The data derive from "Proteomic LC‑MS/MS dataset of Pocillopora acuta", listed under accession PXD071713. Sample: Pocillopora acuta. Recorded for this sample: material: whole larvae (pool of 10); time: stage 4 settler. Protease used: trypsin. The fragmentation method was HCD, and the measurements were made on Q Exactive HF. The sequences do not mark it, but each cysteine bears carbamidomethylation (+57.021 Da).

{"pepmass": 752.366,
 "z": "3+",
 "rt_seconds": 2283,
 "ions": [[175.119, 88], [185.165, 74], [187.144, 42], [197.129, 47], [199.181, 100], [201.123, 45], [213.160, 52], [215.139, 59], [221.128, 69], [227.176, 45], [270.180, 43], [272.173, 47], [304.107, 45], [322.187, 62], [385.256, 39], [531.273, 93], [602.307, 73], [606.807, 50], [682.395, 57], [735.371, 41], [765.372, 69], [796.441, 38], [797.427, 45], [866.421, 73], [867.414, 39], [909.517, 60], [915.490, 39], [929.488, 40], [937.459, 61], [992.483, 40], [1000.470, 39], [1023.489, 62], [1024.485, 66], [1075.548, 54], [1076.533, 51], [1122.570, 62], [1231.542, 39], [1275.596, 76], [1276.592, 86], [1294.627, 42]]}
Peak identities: y1 (175.119); y5 (531.273); y6 (602.307); y7 (765.372); y8 (866.421); y9 (937.459); y10 (1024.485)
Sequences that fit:
1) LPDSVLTASSM(ox)LSATYAPGMAR, probability 45%
2) IPDSVLTASSM(ox)LSATYAPGMAR, probability 45%
The sequence fits with Ile and with Leu.